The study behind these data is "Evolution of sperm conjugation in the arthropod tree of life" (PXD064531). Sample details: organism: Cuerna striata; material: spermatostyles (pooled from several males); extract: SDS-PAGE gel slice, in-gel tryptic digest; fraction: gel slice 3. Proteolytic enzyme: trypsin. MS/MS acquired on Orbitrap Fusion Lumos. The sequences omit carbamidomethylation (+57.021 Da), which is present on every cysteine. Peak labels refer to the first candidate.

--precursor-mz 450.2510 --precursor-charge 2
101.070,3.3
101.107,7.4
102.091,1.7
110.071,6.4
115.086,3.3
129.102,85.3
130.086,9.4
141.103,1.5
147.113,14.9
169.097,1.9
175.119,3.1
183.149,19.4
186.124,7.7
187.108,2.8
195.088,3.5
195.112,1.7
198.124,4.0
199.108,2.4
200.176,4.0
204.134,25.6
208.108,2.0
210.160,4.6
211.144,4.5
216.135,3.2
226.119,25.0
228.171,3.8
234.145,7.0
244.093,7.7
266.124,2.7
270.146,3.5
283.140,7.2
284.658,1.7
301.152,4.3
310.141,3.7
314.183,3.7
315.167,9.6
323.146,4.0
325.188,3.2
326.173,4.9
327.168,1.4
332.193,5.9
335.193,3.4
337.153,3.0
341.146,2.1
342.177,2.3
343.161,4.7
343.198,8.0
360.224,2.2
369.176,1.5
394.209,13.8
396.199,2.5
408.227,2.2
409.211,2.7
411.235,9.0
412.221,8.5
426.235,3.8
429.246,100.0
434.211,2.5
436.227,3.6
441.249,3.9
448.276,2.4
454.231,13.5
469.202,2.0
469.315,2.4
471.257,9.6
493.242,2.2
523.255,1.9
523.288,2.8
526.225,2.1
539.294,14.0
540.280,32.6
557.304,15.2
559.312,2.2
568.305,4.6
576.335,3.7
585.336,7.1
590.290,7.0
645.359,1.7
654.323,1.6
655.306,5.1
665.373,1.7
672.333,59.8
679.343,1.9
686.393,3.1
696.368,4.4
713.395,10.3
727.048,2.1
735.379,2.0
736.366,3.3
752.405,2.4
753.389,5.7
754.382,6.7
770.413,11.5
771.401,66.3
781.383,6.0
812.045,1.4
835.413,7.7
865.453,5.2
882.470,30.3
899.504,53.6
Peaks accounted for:
147.113	y1
204.134	y2
332.193	y3
429.246	y4
557.304	y5
672.333	y6
771.401	y7
228.171	b2
343.198	b3
471.257	b4
568.305	b5
284.658	b5++
696.368	b6
753.389	b7
129.102	y1-H2O
130.086	y1-NH3
186.124	y2-H2O
187.108	y2-NH3
314.183	y3-H2O
315.167	y3-NH3
411.235	y4-H2O
412.221	y4-NH3
540.280	y5-NH3
654.323	y6-H2O
655.306	y6-NH3
210.160	b2-H2O
211.144	b2-NH3
325.188	b3-H2O
326.173	b3-NH3
454.231	b4-NH3
679.343	b6-NH3
735.379	b7-H2O
736.366	b7-NH3
101.107	a1
200.176	a2
441.249	parent-H2O++
198.124	int(QP-CO)
226.119	int(QP)
244.093	int(DQ)
283.140	int(PQG)
341.146	int(DQP)
343.161	int(VDQ)
469.202	int(DQPQ)
101.070	imm Q
Peptide matches:
1. KVDQPQGK 0.99
Mods: none; Elemental formula: C38H66N12O13; Monoisotopic mass: 898.4872 Da; Mass error: +0.2 ppm; Share of listed intensity explained: 66%; Backbone bonds with an ion: 7 of 7; Measured neutral mass: 898.487 Da